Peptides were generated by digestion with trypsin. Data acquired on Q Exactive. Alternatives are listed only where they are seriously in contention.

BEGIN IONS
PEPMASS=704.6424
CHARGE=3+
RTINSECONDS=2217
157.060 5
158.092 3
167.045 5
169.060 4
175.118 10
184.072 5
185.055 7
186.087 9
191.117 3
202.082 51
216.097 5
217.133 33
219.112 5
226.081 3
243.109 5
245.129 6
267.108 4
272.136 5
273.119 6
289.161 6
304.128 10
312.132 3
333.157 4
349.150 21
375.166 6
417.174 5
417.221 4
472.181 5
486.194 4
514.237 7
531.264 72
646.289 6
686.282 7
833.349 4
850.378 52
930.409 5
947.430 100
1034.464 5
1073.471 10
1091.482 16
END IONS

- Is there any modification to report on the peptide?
  No, none to report.

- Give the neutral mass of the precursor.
  Using (m/z − 1.00728) × 3, the mass is 2110.905 Da.

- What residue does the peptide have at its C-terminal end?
  Arginine, written R.

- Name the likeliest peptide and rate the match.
  SNFANTGGSGQGSPFGDNQNR
Probability correct: 99%

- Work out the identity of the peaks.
  947.430 is y8+, 531.264 is y4+, 850.378 is y7+, 202.082 is b2+, 217.133 is internal PF-CO, 349.150 is b3+, 1091.482 is y10+, 175.118 is y1+, 1073.471 is y10-H2O+, 186.087 is internal AN, 185.055 is b2-NH3+, 514.237 is y4-NH3+, 686.282 is y6-NH3+, 646.289 is y5+, 245.129 is internal PF, 273.119 is internal NTG, 289.161 is y2+, 216.097 is internal NT, 219.112 is internal FA, 1034.464 is y9+, 243.109 is internal NQ, 184.072 is b2-H2O+, 930.409 is y8-NH3+, 272.136 is y2-NH3+, 472.181 is internal DNQN, 417.174 is internal PFGD, 833.349 is y7-NH3+, 333.157 is internal NFA, 417.221 is y3+, 191.117 is internal FA-CO, 158.092 is y1-NH3+

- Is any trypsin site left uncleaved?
  Missed sites: 0.

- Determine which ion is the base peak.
  What appears at m/z 947.430 is y8+, namely the last 8 residues (PFGDNQNR), charge 1+.

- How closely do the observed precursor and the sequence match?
  Computed m/z 704.6424, giving 0.0 ppm error.

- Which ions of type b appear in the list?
  b2 and b3.